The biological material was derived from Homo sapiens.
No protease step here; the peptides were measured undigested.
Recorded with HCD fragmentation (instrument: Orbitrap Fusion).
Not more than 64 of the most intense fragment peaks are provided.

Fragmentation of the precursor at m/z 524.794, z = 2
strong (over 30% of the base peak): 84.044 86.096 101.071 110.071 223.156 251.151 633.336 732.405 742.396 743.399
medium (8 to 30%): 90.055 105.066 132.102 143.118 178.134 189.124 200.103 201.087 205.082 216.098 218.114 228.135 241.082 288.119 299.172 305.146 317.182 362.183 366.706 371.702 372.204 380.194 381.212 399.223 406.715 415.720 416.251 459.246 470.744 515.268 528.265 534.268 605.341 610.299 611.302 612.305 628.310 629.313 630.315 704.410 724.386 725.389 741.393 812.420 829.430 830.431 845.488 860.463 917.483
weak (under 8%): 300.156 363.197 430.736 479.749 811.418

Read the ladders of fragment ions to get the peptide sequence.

The neutral mass of the precursor (m/z 524.794, 2+) is 1047.573 Da.

y ions: C-terminus first, starting mass water plus a proton (19.018):
y1 132.102: +113.084 = L/I
y2 189.124: +57.022 = G
y3 317.182: +128.058 = Q
y4 416.251: +99.069 = V
Delta mass, final y ion to intact peptide (MH+): 632.33 = an unresolved gap

With a proton (1.007) as the starting point, the b ladder from the N-terminus reads:
b2 251.151: +250.144 = a gap, perhaps H + L/I
b3 380.194: +129.043 = E
b5 534.268: +154.074 = a gap, perhaps G + P
b6 633.336: +99.068 = V
b7 732.405: +99.069 = V
b8 860.463: +128.058 = Q
b9 917.483: +57.020 = G
Delta mass, final b ion to full peptide (MH+ minus water): 113.09 = L/I

Together the steps give [250.144 Da]E[154.074 Da]VVQGL, with each open stretch written as its mass. Leu and Ile weigh the same, so both are written L.

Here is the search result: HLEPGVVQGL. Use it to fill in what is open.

- HL: calculated 250.143, observed 250.144
- PG: calculated 154.074, observed 154.074
The peptide's calculated mass is 1047.571 Da.

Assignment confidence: 99%
Explained peaks: 84.04 = imm E-H2O | 86.10 = imm L/I | 101.07 = imm Q | 110.07 = imm H | 132.10 = y1 | 189.12 = y2 | 223.16 = a2 | 228.14 = int VQ | 251.15 = b2 | 299.17 = y3-H2O | 300.16 = y3-NH3 | 317.18 = y3 | 362.18 = b3-H2O | 366.71 = b7++ | 380.19 = b3 | 399.22 = y4-NH3 | 416.25 = y4 | 430.74 = b8++ | 459.25 = b9++ | 534.27 = b5 | 605.34 = a6 | 633.34 = b6 | 704.41 = a7 | 732.41 = b7 | 860.46 = b8 | 917.48 = b9